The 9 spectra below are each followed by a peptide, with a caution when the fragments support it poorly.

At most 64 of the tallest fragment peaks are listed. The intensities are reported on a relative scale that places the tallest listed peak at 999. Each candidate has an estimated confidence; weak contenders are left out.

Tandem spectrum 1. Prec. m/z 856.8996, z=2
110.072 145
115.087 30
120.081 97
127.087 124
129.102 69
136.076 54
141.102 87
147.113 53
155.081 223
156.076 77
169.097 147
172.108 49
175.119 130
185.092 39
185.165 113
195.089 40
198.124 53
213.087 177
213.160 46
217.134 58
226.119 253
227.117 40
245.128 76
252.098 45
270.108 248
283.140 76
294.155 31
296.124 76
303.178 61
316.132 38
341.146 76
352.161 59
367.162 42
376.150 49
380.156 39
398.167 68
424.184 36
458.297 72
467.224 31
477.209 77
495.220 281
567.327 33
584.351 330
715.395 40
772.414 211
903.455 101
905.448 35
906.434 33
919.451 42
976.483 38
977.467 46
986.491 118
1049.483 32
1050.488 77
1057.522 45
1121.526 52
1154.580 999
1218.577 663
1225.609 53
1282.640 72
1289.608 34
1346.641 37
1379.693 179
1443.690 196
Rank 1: GPDPGAPAM[Oxidation]MGMPAIQR [0.50]; GPDPGAPAMM[Oxidation]GMPAIQR [0.45]
Observed mass: 1711.785 Da
Annotation, assuming the first:
- y11-64, 1154.580
- y11, 1218.577
- y5, 584.351
- b6, 495.220
- internal PGA, 226.119
- b3, 270.108
- b2, 155.081
- y7, 772.414
- y14, 1443.690
- y14-64, 1379.693
- internal PD, 213.087
- internal AP, 169.097
- y1, 175.119
- a2, 127.087
- y9-64, 986.491
- y8, 903.455
- internal AP-28, 141.102
- b6-18, 477.209
- y9, 1050.488
- internal DPGA, 341.146
- y13-64, 1282.640
- y2, 303.178
- y10, 1121.526
- y10-64, 1057.522
- b3-18, 252.098
- b4, 367.162
- y6, 715.395
- internal PD-28, 185.092
- internal PAM[Oxidation], 316.132
- y13, 1346.641
- b5, 424.184
- y12, 1289.608
- y5-17, 567.327
- a6, 467.224

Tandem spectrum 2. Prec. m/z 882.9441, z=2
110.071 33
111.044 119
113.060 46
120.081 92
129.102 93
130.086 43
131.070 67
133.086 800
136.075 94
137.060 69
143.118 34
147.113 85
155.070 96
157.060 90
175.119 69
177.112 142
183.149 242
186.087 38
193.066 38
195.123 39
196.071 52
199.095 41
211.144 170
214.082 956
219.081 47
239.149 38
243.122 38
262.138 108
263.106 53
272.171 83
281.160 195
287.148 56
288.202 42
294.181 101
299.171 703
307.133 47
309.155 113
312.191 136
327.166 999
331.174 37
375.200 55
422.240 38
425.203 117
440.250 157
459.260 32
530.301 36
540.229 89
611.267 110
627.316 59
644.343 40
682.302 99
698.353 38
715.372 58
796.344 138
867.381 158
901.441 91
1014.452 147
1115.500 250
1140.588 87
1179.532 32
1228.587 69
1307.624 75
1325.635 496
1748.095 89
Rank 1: [Formyl]-QGLLPLTFANAADYDK [0.90]
Share of listed intensity explained: 69% | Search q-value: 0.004 | Observed mass: 1763.874 Da
Annotation:
- b3, 327.166
- b2, 214.082
- a3, 299.171
- y12, 1325.635
- y10, 1115.500
- internal LP-28, 183.149
- internal LP, 211.144
- y8, 867.381
- b4, 440.250
- y9, 1014.452
- y7, 796.344
- internal PLT, 312.191
- y3, 425.203
- b3-18, 309.155
- y5, 611.267
- y2, 262.138
- internal PLT-18, 294.181
- y6, 682.302
- imm(Y), 136.075
- y1-18, 129.102
- imm(F), 120.081
- b1, 157.060
- y4, 540.229
- y1, 147.113
- y12-18, 1307.624
- y11, 1228.587
- b2-18, 196.071
- y1-17, 130.086
- internal PLTFAN, 644.343
- a2, 186.087
- b4-18, 422.240
- internal PLTFA, 530.301
- internal PLTF, 459.260

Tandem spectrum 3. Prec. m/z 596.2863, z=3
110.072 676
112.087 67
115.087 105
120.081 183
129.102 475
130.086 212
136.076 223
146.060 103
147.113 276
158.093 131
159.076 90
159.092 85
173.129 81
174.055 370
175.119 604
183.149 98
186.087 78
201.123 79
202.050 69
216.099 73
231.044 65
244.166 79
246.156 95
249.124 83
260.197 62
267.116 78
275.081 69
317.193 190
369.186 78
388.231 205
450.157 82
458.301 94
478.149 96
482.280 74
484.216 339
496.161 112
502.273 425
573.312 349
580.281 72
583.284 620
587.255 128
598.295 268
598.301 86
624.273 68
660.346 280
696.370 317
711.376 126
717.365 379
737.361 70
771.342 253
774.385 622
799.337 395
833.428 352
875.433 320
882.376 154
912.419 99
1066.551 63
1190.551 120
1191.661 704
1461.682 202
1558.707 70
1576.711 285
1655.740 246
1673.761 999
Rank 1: LPDRDPW[Dioxidation]TGGSANAAAR [0.85]
Share of listed intensity explained: 51% | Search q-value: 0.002 | Observed mass: 1785.837 Da
Annotation:
- y16, 1673.761
- y9, 774.385
- y1, 175.119
- y5, 502.273
- internal PDRDPW[Dioxidation], 799.337
- y8, 717.365
- y6, 573.312
- internal PDRD, 484.216
- y10, 875.433
- y15, 1576.711
- y7, 660.346
- y16-18, 1655.740
- y4, 388.231
- y14, 1461.682
- y3, 317.193
- y1-17, 158.093
- internal RDPW[Dioxidation], 587.255
- y12, 1190.551
- b7, 912.419
- a2, 183.149
- y2, 246.156
- internal TG, 159.076
- imm(W), 159.092
- internal AN, 186.087
- internal PDR, 369.186
- internal TGG, 216.099
- y15-18, 1558.707
- imm(R-17), 112.087

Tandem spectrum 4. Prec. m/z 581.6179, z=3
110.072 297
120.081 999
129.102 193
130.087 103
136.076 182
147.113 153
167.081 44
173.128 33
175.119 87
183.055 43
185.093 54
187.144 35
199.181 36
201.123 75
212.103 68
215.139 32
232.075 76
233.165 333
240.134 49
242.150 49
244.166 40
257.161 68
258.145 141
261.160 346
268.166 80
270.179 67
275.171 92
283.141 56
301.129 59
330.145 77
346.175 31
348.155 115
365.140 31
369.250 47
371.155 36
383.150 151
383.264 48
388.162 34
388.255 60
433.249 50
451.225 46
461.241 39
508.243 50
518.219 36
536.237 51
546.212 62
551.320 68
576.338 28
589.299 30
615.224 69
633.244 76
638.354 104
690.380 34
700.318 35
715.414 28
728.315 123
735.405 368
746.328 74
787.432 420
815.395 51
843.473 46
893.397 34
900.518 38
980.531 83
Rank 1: MNHYSLFNPSYIQK isolated at M+1 [0.99]
Share of listed intensity explained: 73% | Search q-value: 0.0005 | Observed mass: 1741.832 Da (M+1 peak)
Annotation:
- imm(F), 120.081
- y6, 735.405
- internal LF, 261.160
- internal LF-28, 233.165
- imm(H), 110.072
- y1-18, 129.102
- imm(Y), 136.076
- y1, 147.113
- b3, 383.150
- y2-17, 258.145
- b6-18, 728.315
- internal PSY, 348.155
- y5, 638.354
- y1-17, 130.087
- y2, 275.171
- internal PSY-18, 330.145
- b5, 633.244
- internal SL, 201.123
- b6, 746.328
- y2-18, 257.161
- y4, 551.320
- internal NP, 212.103
- b4, 546.212
- y3, 388.255
- internal HY, 301.129
- internal PS, 185.093
- internal IQ, 242.150
- internal PS-18, 167.081
- internal PSYI, 461.241
- a4, 518.219
- internal HYS, 388.162
- b7, 893.397
- internal SL-28, 173.128
- b3-18, 365.140
- internal PSYIQ, 589.299

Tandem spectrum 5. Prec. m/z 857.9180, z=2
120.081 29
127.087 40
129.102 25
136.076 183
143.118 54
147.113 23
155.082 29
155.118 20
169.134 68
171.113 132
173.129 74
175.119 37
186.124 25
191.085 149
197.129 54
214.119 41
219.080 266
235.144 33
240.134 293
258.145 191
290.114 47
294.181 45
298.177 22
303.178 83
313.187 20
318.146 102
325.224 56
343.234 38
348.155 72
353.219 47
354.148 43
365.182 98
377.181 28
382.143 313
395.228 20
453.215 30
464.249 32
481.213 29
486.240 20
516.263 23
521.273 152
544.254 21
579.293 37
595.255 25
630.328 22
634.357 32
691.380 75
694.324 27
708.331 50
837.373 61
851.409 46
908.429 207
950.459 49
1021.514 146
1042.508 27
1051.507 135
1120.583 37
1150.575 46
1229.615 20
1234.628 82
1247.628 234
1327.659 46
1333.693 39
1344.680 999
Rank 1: M[Oxidation]AYVNVIGC[Carbamidomethyl]GLGVW[Dioxidation]K [0.90]
Share of listed intensity explained: 42% | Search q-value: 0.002 | Observed mass: 1713.821 Da
Annotation:
- b3, 382.143
- b2, 219.080
- y8, 908.429
- imm(Y), 136.076
- y4, 521.273
- a2, 191.085
- y9, 1021.514
- b3-64, 318.146
- y2, 365.182
- y11, 1234.628
- y6, 691.380
- y2-17, 348.155
- y7, 851.409
- a3, 354.148
- y12, 1333.693
- y10, 1120.583
- y3, 464.249
- y5, 634.357
- a4, 453.215
- b2-64, 155.082
- b4, 481.213
- internal YVN, 377.181
- b6, 694.324
- y1-18, 129.102
- b5, 595.255
- y1, 147.113
- b6-64, 630.328
- internal VNV, 313.187

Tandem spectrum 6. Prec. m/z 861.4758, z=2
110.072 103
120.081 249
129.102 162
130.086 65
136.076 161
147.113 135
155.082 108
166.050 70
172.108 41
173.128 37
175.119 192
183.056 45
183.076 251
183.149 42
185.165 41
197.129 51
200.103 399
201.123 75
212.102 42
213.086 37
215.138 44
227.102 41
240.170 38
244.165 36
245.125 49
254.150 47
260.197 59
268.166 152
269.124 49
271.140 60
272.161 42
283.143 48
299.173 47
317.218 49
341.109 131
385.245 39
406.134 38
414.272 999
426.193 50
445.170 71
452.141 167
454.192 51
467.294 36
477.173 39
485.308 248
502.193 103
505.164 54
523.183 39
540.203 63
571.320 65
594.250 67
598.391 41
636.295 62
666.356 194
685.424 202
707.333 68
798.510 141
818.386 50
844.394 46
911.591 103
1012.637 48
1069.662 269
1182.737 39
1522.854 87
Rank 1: AQAN[Ammonia-loss]GDIGTIISLAPGLK [0.70]
Observed mass: 1720.937 Da
Annotation:
- y4, 414.272
- b2, 200.103
- y11, 1069.662
- b2-17, 183.076
- y5, 485.308
- y7, 685.424
- y1-18, 129.102
- internal PGL, 268.166
- y8, 798.510
- y1, 147.113
- internal AN[Ammonia-loss]GD, 341.109
- internal PG, 155.082
- y9, 911.591
- y16, 1522.854
- internal IS, 201.123
- y1-17, 130.086
- b6, 540.203
- b3, 271.140
- y2, 260.197
- internal TI-18, 197.129
- y3, 317.218
- y10, 1012.637
- internal IGT-18, 254.150
- internal TI, 215.138
- internal IGT, 272.161
- a2, 172.108
- y6, 598.391
- b6-17, 523.183
- internal IGTI, 385.245
- y12, 1182.737
- internal IS-28, 173.128

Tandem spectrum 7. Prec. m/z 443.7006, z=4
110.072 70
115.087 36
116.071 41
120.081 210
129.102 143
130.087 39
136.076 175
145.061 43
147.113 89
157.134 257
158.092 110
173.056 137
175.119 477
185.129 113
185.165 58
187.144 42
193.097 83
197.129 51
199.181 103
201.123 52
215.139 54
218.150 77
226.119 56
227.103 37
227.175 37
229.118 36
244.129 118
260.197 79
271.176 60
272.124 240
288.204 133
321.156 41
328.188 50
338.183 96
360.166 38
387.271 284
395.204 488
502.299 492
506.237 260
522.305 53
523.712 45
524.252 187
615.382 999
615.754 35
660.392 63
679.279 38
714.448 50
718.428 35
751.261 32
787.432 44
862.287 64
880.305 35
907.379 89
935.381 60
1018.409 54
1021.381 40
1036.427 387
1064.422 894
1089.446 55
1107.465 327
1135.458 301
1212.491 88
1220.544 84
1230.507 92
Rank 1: ALELDPSNGEALEGYR with a calcium ion in place of two protons (+37.947 Da) (unlocalised) [0.90]
Observed mass: 1770.773 Da
Annotation:
- b10, 1064.422
- y3, 395.204
- y1, 175.119
- a10, 1036.427
- a11, 1107.465
- b11, 1135.458
- y4-18, 506.237
- a2, 157.134
- y4, 524.252
- imm(Y), 136.076
- b2, 185.129
- y1-17, 158.092
- y2, 338.183
- y11, 1230.507
- y11-18, 1212.491
- y9(2+), 523.712
- y2-17, 321.156
- y11(2+), 615.754

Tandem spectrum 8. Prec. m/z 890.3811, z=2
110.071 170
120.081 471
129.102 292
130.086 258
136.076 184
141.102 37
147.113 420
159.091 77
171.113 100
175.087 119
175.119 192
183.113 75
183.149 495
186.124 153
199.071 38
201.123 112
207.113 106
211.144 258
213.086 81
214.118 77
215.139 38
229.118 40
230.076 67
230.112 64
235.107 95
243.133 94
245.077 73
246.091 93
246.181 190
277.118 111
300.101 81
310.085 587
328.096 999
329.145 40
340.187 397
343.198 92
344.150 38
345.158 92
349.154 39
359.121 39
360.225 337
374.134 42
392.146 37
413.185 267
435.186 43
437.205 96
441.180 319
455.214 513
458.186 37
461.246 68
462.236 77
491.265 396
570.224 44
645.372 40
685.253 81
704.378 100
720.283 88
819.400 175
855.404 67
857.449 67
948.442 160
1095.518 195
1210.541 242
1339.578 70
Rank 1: C[Pyro-carbamidomethyl]SPLEDFEDNVMNVK [0.70]
Observed mass: 1778.748 Da
Annotation:
- b3, 328.096
- b3-18, 310.085
- internal PLED, 455.214
- internal PL-28, 183.149
- imm(F), 120.081
- y1, 147.113
- internal PLE, 340.187
- y4, 491.265
- y3, 360.225
- b4, 441.180
- y1-18, 129.102
- a4, 413.185
- y1-17, 130.086
- internal PL, 211.144
- y10, 1210.541
- y9, 1095.518
- y2, 246.181
- y7, 819.400
- y8, 948.442
- internal NV-28, 186.124
- internal FE, 277.118
- y6, 704.378
- internal LE, 243.133
- internal MN, 246.091
- y3-17, 343.198
- internal NVM, 345.158
- a3, 300.101
- b6, 685.253
- internal NV, 214.118
- internal ED, 245.077
- y11, 1339.578
- internal DN, 230.076
- b5, 570.224
- internal EDF-18, 374.134
- internal DNV, 329.145
- internal EDN, 359.121
- internal LE-28, 215.139
- internal EDF, 392.146
- internal EDNV, 458.186

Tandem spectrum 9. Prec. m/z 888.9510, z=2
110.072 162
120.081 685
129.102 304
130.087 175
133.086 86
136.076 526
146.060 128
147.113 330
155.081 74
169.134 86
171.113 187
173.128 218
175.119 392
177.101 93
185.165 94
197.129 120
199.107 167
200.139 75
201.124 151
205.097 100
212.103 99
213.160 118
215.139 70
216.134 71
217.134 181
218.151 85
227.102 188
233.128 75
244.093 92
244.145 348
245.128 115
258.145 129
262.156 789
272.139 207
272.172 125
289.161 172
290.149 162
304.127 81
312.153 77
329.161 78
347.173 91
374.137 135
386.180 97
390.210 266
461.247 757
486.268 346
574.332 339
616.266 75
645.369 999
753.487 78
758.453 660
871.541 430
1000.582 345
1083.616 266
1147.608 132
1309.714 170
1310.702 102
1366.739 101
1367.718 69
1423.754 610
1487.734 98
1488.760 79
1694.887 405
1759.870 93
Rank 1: W[Trp->Kynurenin]VGGPEM[Oxidation]ELIAIATGGR [0.90]
Share of listed intensity explained: 56% | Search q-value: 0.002 | Observed mass: 1775.887 Da
Annotation:
- y7, 645.369
- a2, 262.156
- y5, 461.247
- y8, 758.453
- y15-64, 1423.754
- y9, 871.541
- y1, 175.119
- y10, 1000.582
- y6, 574.332
- y11-64, 1083.616
- y4, 390.210
- b2-18, 272.139
- internal PE, 227.102
- y3, 289.161
- y13-64, 1309.714
- internal PE-28, 199.107
- b2, 290.149
- internal PEM[Oxidation], 374.137
- y11, 1147.608
- y14-64, 1366.739
- internal GGP, 212.103
- y15, 1487.734
- b4-18, 386.180
- b3, 347.173
- b14, 1488.760
- b3-18, 329.161
- internal PEM[Oxidation]EL, 616.266
- internal GP, 155.081

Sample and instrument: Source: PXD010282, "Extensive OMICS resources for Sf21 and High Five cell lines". The study's record names Spodoptera frugiperda and Trichoplusia ni. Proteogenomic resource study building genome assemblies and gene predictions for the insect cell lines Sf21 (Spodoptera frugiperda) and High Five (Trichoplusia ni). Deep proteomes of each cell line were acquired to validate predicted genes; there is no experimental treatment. Enzyme used for proteolysis: trypsin. Fragments with a clear isotope pattern were recalculated as singly charged ions.